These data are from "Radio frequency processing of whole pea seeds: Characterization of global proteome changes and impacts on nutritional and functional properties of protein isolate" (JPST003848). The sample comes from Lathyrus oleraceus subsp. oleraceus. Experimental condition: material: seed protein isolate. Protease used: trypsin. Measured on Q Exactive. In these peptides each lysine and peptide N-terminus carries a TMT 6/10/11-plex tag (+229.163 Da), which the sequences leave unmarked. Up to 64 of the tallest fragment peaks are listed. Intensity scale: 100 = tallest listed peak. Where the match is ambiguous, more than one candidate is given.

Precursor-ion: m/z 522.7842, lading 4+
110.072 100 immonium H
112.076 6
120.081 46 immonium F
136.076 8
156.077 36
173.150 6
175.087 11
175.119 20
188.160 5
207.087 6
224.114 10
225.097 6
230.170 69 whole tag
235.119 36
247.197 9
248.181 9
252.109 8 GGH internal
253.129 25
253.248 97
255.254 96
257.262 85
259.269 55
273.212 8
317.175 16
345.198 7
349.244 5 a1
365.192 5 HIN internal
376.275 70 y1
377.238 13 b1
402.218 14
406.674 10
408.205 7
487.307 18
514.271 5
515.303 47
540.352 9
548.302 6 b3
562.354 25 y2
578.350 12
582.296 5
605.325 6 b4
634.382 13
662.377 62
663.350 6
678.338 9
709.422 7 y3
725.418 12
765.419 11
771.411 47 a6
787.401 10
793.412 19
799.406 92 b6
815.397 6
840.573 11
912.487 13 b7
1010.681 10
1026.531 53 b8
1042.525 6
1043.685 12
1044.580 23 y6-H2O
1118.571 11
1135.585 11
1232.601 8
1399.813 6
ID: FNGGGHINH[Oxidation]SIFWK - 35%; else FNGGGHINHSIFW[Oxidation]K - 25%
The fragments leave the site open.
Measured neutral mass: 2087.108 Da